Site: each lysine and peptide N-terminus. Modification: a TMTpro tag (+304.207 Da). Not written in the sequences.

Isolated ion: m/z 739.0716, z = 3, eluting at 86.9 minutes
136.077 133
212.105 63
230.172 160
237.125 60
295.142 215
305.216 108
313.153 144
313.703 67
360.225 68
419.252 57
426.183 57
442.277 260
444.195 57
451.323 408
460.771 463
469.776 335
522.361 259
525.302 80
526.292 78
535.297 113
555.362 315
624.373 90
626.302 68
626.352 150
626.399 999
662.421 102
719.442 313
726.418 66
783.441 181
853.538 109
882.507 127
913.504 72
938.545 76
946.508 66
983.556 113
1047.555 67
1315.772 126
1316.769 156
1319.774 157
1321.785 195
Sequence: HLAPGGTMVTYGGM(ox)AK [0.99]
Intensity explained: 76%
Bond coverage: 12 of 15
Protein match: Enoyl-[acyl-carrier-protein] reductase, mitochondrial (Mecr, Q9DCS3)
Residues whose order the peaks leave open: P4-G6, G13-M14
Assignments: 451.323 [y1], 522.361 [y2], 726.418 [y4], 783.441 [y5], 946.508 [y6], 1047.555 [y7], 442.277 [b1], 555.362 [b2], 626.399 [b3], 313.703 [b3²⁺], 419.252 [b6²⁺], 938.545 [b7], 469.776 [b7²⁺], 535.297 [b8²⁺], 662.421 [y4-CH4SO], 719.442 [y5-CH4SO], 882.507 [y6-CH4SO], 983.556 [y7-CH4SO], 460.771 [b7-H2O²⁺], 526.292 [b8-H2O²⁺], 626.352 [b10-H2O²⁺], 212.105 [int. PGG], 313.153 [int. PGGT], 444.195 [int. PGGTM], 136.077 [immonium Y], 305.216 [intact tag]

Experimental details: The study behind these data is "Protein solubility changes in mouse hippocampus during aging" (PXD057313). The sample was sourced from Mus musculus. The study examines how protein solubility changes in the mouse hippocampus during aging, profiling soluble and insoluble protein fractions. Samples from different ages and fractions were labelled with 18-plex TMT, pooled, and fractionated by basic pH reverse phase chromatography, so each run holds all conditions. Sample details: run type: fraction series; material: hippocampus; fraction: 8. The proteins underwent trypsin digestion. Instrument = Orbitrap Exploris 480; fragmentation = HCD.